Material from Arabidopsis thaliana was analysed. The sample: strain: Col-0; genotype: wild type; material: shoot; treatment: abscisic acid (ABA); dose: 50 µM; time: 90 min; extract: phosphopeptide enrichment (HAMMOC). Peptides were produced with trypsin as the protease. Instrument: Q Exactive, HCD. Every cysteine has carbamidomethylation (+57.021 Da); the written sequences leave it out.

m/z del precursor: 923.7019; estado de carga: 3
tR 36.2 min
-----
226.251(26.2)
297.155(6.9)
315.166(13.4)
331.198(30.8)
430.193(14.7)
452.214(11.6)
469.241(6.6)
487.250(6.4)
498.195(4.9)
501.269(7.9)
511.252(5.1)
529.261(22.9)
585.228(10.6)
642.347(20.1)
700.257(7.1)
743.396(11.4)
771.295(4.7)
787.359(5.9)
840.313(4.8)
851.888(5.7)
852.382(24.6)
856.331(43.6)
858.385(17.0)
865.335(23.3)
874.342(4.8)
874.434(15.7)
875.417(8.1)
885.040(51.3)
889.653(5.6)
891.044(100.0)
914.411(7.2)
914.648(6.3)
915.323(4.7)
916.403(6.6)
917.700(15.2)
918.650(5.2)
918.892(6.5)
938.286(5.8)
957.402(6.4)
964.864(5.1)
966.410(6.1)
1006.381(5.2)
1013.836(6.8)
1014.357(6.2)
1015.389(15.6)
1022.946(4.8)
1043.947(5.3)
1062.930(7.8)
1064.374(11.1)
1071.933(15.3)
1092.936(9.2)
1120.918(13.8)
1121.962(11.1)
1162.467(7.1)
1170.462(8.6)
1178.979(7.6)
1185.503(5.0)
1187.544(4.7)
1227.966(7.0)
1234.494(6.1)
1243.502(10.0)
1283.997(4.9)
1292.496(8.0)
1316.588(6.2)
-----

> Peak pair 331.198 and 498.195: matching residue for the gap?
Difference 166.997, in line with serine (S) with phosphorylation (residue mass 166.998).

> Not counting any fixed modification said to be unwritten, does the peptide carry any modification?
Yes, this peptide has phosphorylation on S17 and phosphorylation on S21.

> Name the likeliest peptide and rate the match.
GKEDVITGEEEEKEEES(ph)ADSS(ph)PSK [0.90]

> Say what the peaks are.
331.198 y3 | 498.195 y4 | 585.228 y5 | 700.257 y6 | 771.295 y7 | 938.286 y8 | 1013.836 y17^2 | 1064.374 y18^2 | 1120.918 y19^2 | 1170.462 y20^2 | 1227.966 y21^2 | 1292.496 y22^2 | 315.166 b3 | 430.193 b4 | 529.261 b5 | 642.347 b6 | 743.396 b7 | 1187.544 b11 | 1316.588 b12 | 787.359 b14^2 | 851.888 b15^2 | 916.403 b16^2 | 1092.936 b19^2 | 487.250 y5-H3PO4 | 840.313 y8-H3PO4 | 964.864 y17-H3PO4^2 | 1015.389 y18-H3PO4^2 | 1071.933 y19-H3PO4^2 | 1178.979 y21-H3PO4^2 | 1243.502 y22-H3PO4^2 | 1283.997 y22-NH3^2 | 297.155 b3-H2O | 511.252 b5-H2O | 1043.947 b19-H3PO4^2 | 501.269 a5 | 891.044 precursor-H3PO4^3 | 917.700 precursor-H2O^3

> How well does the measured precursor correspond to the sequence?
Calc. m/z 923.7019, error 0.0 ppm.

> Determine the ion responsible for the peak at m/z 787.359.
It is b14^2 at m/z 787.359: the first 14 residues (GKEDVITGEEEEKE), charge 2+.

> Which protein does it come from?
(thale cress) hypothetical protein (AT9943_LOCUS2294, A0A7G2DYD9), residues 55 to 78 (not unique: other genes encoding it, 1).

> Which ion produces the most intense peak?
mz=891.044; ion=precursor-H3PO4^3; description=the whole peptide after loss of phosphoric acid